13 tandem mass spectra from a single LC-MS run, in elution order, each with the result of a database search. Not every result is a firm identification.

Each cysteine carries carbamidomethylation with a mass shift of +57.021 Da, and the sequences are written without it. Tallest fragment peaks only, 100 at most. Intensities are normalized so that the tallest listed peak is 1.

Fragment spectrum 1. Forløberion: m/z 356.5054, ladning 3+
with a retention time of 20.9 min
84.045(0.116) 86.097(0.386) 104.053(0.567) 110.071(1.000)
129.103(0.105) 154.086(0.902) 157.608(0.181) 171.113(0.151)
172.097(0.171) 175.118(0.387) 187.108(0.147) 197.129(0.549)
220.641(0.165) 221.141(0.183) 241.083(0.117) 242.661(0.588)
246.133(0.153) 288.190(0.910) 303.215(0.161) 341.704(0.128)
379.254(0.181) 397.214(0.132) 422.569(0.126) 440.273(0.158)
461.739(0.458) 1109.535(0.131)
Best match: no reliable match

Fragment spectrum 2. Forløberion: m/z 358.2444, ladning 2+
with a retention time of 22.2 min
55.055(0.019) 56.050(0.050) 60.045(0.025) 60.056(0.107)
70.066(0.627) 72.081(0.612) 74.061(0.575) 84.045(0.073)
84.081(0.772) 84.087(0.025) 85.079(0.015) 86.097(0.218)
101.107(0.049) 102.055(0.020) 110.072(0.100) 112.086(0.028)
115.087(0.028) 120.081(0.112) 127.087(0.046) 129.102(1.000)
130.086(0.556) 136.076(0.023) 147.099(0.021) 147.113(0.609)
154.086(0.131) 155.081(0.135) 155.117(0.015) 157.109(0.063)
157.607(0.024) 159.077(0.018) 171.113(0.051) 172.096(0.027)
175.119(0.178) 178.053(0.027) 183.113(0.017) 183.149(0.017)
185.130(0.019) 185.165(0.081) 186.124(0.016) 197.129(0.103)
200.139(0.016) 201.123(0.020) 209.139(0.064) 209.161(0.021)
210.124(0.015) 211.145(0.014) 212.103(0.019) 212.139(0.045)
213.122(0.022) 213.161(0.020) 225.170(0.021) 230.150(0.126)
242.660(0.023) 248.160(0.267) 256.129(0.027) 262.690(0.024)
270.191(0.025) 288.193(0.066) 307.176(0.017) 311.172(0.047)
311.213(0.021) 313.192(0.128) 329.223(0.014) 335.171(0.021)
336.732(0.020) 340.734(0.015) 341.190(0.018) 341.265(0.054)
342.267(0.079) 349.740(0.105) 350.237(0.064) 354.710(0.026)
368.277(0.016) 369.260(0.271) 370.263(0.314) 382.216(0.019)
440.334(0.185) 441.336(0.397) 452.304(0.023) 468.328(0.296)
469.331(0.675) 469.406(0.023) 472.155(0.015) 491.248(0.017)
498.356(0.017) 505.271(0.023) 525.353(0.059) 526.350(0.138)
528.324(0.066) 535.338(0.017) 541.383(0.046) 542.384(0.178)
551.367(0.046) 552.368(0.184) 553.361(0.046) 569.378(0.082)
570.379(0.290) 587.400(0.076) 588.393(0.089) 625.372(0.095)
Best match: no reliable match

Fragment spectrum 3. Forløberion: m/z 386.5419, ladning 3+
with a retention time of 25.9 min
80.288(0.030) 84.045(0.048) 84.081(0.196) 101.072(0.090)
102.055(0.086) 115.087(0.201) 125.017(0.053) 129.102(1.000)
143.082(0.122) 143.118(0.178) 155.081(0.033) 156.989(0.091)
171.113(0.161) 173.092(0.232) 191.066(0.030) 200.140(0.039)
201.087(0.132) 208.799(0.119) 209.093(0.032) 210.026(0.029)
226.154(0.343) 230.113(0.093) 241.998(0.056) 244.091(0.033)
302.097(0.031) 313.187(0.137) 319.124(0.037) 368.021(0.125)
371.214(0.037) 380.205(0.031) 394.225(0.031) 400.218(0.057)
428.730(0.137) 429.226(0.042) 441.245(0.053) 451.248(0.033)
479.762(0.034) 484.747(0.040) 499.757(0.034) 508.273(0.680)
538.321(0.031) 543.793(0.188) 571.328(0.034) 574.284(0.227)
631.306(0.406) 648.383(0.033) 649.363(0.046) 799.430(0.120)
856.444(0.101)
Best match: AAGGNAQTVGRR - 0.90
Mass error: -1.9 ppm | Share of listed intensity explained: 26% | Backbone bonds with an ion: 5 of 11 | Protein match: Small ribosomal subunit protein uS9 (rpsI, A0A9R0U647)
Peak labels:
y7²⁺ 394.225
y8²⁺ 451.248
y9²⁺ 479.762
y10²⁺ 508.273
y11²⁺ 543.793
b2 143.082
y3-NH3 371.214
y5-NH3 571.328
y10-NH3²⁺ 499.757
a2 115.087
AQTV internal 400.218
imm Q-NH3 84.045
imm Q 101.072

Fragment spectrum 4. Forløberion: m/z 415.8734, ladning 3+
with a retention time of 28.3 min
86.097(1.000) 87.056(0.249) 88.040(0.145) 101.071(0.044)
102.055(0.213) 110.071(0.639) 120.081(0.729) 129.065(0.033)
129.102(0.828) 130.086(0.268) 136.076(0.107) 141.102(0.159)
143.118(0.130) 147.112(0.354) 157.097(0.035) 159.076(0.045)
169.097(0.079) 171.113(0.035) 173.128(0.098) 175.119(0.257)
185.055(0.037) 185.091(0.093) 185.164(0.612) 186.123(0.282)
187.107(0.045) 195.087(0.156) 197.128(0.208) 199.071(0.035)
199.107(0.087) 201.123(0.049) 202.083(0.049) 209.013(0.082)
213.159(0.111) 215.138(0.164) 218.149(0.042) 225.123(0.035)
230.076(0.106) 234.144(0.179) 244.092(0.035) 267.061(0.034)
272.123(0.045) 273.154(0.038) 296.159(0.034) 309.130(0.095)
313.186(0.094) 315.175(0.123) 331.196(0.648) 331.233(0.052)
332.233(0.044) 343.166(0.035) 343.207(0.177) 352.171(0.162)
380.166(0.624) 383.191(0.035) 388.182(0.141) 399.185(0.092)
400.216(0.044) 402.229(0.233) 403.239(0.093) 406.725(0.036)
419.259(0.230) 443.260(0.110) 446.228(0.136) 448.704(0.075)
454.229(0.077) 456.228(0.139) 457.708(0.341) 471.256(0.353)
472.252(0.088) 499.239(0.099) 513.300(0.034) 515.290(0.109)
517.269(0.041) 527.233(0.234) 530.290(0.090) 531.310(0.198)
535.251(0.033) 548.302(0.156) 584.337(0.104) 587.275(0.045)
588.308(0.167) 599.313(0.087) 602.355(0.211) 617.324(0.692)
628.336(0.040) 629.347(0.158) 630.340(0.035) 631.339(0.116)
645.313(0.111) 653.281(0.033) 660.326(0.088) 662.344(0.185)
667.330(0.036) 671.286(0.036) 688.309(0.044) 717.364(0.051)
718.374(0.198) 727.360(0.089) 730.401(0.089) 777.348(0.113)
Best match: none found
A peptide near this m/z would explain some peaks: HGGGAFSGKDPSK/3 at m/z 415.54, with y1 147.112, b2 195.087, y2 234.144, b4 309.130, y3 331.196, b5 380.166, b6 527.233, y6 631.339, b8 671.286, y7 718.374

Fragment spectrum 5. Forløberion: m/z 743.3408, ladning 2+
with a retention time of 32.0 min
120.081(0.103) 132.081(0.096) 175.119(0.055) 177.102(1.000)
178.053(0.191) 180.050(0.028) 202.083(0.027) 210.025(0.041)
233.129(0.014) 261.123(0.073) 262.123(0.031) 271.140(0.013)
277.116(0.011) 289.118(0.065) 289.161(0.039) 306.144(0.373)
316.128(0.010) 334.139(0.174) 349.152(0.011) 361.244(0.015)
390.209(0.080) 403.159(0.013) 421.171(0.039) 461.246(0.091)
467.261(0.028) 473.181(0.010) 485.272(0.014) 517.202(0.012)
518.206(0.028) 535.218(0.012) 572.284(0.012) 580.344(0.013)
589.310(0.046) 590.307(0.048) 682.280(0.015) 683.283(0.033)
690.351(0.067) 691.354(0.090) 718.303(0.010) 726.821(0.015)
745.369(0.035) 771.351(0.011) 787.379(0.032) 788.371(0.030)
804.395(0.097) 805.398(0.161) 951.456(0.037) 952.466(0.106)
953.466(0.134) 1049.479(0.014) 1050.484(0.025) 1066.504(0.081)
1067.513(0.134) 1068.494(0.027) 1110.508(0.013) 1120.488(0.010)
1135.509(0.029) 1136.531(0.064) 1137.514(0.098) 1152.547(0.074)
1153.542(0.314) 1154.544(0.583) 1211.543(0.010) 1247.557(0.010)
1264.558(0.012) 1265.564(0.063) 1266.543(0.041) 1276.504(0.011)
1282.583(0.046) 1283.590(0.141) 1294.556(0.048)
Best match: unidentified

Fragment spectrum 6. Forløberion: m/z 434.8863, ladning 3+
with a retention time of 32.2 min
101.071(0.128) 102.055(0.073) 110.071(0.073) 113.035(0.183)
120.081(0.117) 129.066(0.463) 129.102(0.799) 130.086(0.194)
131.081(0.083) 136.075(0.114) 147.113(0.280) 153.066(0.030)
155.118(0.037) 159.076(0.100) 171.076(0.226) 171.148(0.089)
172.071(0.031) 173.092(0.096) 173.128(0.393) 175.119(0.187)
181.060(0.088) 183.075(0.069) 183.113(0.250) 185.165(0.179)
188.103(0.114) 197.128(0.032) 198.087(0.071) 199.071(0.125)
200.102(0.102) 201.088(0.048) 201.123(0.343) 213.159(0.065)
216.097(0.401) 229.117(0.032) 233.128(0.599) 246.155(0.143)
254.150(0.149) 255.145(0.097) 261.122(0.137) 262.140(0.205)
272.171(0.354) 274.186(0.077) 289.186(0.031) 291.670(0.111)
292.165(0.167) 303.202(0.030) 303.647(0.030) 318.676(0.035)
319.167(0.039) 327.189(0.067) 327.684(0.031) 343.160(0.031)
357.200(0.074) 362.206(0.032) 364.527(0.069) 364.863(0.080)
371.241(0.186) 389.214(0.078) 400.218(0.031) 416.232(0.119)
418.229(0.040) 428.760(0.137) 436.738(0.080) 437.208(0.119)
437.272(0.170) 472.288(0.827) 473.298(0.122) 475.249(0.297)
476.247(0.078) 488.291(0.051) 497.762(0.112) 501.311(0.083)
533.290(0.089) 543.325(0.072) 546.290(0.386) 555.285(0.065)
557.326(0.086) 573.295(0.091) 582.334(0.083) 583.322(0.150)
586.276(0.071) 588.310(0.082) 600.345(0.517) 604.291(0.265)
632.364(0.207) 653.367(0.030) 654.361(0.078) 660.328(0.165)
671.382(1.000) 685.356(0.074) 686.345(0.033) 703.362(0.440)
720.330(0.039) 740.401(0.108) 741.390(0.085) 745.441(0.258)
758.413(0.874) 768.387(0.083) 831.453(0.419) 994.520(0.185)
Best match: unassigned

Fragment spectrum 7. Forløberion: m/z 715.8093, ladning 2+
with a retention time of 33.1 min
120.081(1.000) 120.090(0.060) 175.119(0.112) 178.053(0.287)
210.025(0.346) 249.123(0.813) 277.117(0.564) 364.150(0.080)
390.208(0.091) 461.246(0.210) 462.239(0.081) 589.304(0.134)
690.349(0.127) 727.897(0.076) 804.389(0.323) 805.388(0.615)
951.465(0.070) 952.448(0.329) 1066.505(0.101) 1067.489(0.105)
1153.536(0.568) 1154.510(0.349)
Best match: not identified
A peptide near this m/z would explain some peaks: FESNFNTQATNR/2 at m/z 714.83, with y1 175.119, b2 277.117, b3 364.150, y3 390.208, y4 461.246, y5 589.304, y6 690.349, y8 951.465

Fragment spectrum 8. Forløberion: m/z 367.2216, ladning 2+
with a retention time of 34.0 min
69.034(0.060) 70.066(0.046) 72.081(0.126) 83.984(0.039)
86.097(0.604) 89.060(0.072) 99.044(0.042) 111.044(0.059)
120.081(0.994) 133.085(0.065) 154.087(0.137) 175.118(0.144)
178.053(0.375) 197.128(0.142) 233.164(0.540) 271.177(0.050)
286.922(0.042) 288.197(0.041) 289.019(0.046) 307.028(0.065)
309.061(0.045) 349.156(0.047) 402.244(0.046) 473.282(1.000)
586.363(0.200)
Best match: FLLAGGR - 0.40
Peak labels:
y1 175.118
y5 473.282
y6 586.363
a2 233.164
imm L/I 86.097
imm F 120.081

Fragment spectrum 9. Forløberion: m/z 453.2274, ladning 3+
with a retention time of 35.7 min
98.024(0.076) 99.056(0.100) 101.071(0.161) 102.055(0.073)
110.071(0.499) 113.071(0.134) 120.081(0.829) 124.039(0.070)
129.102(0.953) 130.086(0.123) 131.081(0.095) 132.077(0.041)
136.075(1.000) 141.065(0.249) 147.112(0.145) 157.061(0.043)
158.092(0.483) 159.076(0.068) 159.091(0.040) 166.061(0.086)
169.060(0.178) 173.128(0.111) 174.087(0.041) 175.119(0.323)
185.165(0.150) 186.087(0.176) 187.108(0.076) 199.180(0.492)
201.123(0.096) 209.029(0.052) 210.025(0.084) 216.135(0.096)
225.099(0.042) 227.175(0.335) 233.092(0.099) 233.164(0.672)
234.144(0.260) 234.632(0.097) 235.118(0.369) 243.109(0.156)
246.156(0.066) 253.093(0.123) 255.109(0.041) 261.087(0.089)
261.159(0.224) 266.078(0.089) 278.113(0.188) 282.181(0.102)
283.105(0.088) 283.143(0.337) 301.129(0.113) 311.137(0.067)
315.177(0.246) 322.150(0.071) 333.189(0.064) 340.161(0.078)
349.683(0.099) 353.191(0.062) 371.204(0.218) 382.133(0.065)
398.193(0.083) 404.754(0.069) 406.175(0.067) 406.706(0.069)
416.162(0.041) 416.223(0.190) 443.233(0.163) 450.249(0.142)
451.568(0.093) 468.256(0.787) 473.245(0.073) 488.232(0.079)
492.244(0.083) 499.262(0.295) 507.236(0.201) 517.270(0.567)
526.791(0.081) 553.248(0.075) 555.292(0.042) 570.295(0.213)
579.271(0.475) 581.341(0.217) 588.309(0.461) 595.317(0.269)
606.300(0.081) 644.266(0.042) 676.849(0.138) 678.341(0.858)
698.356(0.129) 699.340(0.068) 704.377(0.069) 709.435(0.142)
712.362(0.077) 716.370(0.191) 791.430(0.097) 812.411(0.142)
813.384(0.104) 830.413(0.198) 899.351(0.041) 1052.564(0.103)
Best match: no peptide assigned

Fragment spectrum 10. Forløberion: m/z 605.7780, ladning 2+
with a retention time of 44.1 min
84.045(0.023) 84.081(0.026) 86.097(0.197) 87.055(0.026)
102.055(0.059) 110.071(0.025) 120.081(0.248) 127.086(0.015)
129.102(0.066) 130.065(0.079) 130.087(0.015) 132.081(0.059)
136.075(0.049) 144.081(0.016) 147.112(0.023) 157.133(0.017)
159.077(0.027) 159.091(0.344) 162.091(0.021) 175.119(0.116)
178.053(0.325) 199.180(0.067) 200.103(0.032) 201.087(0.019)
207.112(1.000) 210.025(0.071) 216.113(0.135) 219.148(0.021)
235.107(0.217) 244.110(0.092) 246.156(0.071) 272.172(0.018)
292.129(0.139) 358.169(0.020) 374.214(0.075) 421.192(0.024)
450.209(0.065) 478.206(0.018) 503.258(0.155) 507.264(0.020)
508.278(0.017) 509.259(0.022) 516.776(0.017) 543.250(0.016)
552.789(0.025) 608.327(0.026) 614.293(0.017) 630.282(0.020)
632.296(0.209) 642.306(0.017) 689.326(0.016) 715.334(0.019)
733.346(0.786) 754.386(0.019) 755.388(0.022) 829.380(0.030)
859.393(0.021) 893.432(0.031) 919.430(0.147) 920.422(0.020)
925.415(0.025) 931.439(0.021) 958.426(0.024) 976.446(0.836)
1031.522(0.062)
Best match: none found

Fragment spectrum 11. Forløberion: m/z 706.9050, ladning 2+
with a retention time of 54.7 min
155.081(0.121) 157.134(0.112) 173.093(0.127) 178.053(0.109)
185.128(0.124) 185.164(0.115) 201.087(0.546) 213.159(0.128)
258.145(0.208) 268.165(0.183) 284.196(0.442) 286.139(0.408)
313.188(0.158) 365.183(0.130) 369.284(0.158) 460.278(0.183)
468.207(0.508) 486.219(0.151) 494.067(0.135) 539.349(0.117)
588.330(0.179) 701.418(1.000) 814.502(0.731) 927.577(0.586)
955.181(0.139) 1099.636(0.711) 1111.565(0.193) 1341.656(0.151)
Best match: unknown

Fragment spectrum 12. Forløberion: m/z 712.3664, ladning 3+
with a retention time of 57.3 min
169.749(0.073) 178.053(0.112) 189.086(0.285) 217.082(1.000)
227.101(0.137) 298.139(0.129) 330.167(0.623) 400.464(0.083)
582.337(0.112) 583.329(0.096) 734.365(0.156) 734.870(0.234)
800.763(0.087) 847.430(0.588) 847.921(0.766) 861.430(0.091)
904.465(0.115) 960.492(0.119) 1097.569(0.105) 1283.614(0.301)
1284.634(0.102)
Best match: unassigned

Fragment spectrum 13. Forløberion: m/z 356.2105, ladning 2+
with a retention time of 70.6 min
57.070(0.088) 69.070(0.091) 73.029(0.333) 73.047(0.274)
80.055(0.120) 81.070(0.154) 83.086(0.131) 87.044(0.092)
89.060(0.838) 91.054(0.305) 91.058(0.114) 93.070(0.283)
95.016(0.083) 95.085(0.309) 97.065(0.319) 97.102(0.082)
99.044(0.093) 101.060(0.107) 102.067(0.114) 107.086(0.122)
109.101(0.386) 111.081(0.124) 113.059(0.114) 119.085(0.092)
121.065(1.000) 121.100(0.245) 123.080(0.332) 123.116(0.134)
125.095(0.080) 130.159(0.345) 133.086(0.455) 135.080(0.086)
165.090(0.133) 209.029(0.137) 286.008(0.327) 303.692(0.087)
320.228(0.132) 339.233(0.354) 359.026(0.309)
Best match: no peptide assigned

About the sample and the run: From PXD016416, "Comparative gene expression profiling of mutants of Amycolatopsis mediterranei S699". The sample was sourced from Amycolatopsis mediterranei S699. The sample: material: cells. Proteolysis: trypsin. Note that the instrument was Q Exactive.